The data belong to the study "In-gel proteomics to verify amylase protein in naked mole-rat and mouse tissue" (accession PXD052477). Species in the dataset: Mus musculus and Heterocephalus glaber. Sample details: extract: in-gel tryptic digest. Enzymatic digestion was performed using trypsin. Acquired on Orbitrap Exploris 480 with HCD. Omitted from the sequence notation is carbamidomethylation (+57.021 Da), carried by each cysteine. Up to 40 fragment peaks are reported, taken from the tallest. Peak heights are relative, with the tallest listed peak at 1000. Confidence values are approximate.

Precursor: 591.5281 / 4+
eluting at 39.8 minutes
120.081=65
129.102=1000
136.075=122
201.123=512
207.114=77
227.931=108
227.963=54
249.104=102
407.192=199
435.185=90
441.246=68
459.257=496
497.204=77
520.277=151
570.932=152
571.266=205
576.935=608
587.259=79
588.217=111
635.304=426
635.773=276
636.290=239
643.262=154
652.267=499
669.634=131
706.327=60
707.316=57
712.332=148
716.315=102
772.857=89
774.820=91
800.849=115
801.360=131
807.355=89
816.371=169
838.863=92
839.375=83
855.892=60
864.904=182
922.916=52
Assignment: DIKYDPSLKPWSASYDPGSAK + a calcium ion in place of two protons (+37.947 Da) (site open)
How sure: 40%
Could also be: other, probability 60%
Labelled peaks:
120.081=65 none
129.102=1000 y1-H2O
136.075=122 immonium Y
201.123=512 a2
207.114=77 none
227.931=108 none
227.963=54 none
249.104=102 none
407.192=199 int(KYD)
435.185=90 none
441.246=68 y5-H2O
459.257=496 y5
497.204=77 none
520.277=151 b4
570.932=152 none
571.266=205 none
576.935=608 y16+++
587.259=79 none
588.217=111 none
635.304=426 b5
635.773=276 none
636.290=239 none
643.262=154 y12-H2O++
652.267=499 y12++
669.634=131 y18+++
706.327=60 none
707.316=57 y13-H2O++
712.332=148 y19+++
716.315=102 y13++
772.857=89 y14++
774.820=91 none
800.849=115 none
801.360=131 none
807.355=89 none
816.371=169 y15++
838.863=92 none
839.375=83 none
855.892=60 y16-H2O++
864.904=182 y16++
922.916=52 none